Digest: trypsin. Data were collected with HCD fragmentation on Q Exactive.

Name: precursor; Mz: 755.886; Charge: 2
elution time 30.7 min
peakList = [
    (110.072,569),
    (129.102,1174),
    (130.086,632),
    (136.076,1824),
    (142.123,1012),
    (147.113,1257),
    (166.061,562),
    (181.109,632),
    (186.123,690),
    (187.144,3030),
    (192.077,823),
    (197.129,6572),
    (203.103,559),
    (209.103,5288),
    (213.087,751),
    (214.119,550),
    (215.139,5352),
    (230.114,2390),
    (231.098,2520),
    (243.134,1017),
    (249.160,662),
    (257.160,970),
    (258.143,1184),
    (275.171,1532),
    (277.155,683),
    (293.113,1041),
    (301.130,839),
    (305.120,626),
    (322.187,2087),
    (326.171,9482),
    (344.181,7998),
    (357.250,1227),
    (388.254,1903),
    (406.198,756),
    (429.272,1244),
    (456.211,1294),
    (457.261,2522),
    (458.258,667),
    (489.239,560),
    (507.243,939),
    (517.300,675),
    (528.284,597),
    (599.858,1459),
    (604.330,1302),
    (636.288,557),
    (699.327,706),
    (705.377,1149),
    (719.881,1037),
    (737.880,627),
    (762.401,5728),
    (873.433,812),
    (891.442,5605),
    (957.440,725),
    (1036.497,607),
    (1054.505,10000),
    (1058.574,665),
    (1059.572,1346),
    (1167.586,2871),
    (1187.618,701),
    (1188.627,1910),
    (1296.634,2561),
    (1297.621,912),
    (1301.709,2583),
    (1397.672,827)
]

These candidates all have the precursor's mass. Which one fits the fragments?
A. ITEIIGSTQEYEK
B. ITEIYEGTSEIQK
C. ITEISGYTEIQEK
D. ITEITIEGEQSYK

B, that is, ITEIYEGTSEIQK. Matches (b and y ions) = 8 for A, 15 for B, 9 for C and 8 for D.

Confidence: 0.99
Annotated peaks: y1-H2O 129.102, y1-NH3 130.086, imm(Y) 136.076, y1 147.113, a2 187.144, b2-H2O 197.129, int(TE-CO) 203.103, int(TE-H2O) 213.087, b2 215.139, int(TE) 231.098, int(EI) 243.134, int(IY-CO) 249.160, y2-H2O 257.160, y2-NH3 258.143, y2 275.171, int(IY) 277.155, int(YE) 293.113, b3-H2O 326.171, b3 344.181, y3 388.254, int(EIY) 406.198, a4 429.272, b4 457.261, int(TEIY) 507.243, y4 517.300, y5 604.330, y6 705.377, y7 762.401, y8-H2O 873.433, y8 891.442, y9-H2O 1036.497, y9 1054.505, y10 1167.586, y11 1296.634, y12 1397.672